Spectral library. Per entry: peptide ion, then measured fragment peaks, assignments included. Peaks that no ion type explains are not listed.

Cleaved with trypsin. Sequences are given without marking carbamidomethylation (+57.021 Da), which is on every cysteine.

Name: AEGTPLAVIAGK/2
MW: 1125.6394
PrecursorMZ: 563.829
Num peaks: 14
86.10 43 immonium L/I
130.08 24 y1-NH3
173.09 58 a2
201.08 100 b2
204.14 62 y2
275.17 62 y3
284.20 24 int. LAV
381.25 71 int. PLAV
388.26 33 y4
487.33 38 y5
558.36 57 y6
671.46 10 y7
768.51 63 y8
869.56 10 y9
Assignment confidence: 0.99

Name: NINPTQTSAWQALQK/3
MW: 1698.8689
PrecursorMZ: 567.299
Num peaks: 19
84.04 15 immonium Q-NH3
84.08 29 immonium K-NH3
86.09 62 immonium L/I
101.07 21 immonium Q
129.10 37 y1-H2O
147.11 26 y1
200.14 100 a2
211.10 15 b2-NH3
228.13 38 b2
258.14 36 y2-NH3
275.17 19 y2
313.19 21 int. QAL
327.17 17 int. PTQ
386.18 27 int. AWQ
388.26 20 y3
459.30 35 y4
570.33 16 y5-NH3
587.35 17 y5
773.45 39 y6
Assignment confidence: 0.99

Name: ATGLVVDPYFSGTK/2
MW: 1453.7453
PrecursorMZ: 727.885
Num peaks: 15
86.09 80 immonium L/I
120.08 24 immonium F
155.08 21 b2-H2O
173.09 21 b2
212.10 53 b3-H2O
230.11 21 b3
248.16 15 y2
272.16 18 int. TGL
315.20 41 a4
343.21 21 b4
392.22 57 y4
408.20 25 int. PYF
539.29 38 y5
799.41 100 y7
914.43 21 y8
Assignment confidence: 0.99